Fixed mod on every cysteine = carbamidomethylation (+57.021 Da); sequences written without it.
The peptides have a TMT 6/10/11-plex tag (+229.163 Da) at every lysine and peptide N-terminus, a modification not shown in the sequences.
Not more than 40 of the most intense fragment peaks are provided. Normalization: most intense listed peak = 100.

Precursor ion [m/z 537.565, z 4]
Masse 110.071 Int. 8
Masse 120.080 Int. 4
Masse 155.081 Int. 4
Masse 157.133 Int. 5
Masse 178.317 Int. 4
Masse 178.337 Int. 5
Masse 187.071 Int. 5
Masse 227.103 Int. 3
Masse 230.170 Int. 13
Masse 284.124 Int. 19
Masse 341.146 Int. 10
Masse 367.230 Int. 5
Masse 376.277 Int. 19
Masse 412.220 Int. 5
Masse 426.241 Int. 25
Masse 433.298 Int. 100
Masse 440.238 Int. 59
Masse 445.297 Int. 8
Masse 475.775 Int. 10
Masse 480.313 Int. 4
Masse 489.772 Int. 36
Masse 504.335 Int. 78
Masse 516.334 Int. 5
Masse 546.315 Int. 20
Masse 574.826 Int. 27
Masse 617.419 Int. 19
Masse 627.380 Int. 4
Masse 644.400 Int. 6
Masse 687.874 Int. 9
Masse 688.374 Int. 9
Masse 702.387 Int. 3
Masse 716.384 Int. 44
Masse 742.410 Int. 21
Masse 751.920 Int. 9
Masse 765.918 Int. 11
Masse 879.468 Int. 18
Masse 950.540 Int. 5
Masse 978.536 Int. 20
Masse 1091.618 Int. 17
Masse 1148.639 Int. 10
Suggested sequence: HIFDHVIGPEGVLAGK
ID confidence: very strong, 99%
Modifications: only the fixed ones
Elemental formula: C94[13C]8H161N23[15N]2O25
Calculated mass: 2146.2305 Da
Cleavages seen: 14 of 15
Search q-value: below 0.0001
Species: Homo sapiens
Neutral mass: 2146.231 Da
Stretches of unproven order: P9-E10
Fragment assignments:
110.07 → immonium H
120.08 → immonium F
155.08 → internal GP
187.07 → internal EG
227.10 → internal PE
230.17 → cleaved tag
284.12 → internal GPE
341.15 → internal GPEG
367.23 → b1+
376.28 → y1+
433.30 → y2+
440.24 → b5++
480.31 → b2+
489.77 → b6++
504.34 → y3+
546.32 → b7++
574.83 → b8++
617.42 → y4+
627.38 → b3+
687.87 → b10++
688.37 → b10++ 13C
716.38 → b11++
742.41 → b4+
765.92 → b12++
879.47 → b5+
950.54 → a6+
978.54 → b6+
1091.62 → b7+
1148.64 → b8+

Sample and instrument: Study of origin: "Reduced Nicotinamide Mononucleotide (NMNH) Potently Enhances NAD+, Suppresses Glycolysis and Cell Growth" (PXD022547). This sample is of Homo sapiens origin. Sample conditions: material: cultured cells. Cleavage enzyme: trypsin. Instrument = Orbitrap Fusion Lumos; fragmentation = HCD.